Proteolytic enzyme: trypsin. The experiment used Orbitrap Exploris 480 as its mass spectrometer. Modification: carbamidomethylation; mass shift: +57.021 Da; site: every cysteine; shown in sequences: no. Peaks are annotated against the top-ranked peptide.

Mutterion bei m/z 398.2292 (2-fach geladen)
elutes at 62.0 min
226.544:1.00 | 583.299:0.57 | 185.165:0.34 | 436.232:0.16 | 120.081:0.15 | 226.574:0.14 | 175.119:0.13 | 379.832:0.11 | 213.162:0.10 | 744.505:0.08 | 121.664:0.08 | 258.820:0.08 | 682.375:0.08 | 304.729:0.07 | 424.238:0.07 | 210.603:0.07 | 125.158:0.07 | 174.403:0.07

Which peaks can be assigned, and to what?
- imm F, 120.081
- y1, 175.119
- a2, 185.165
- b2, 213.162
- y4, 436.232
- y5, 583.299
- y6, 682.375

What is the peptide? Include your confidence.
LVFGFGR, probability 0.95; IVFGFGR, probability 0.05
The sequence fits with Ile and with Leu.

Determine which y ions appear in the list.
y1, y4, y5 and y6.

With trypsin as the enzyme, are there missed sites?
Zero missed sites.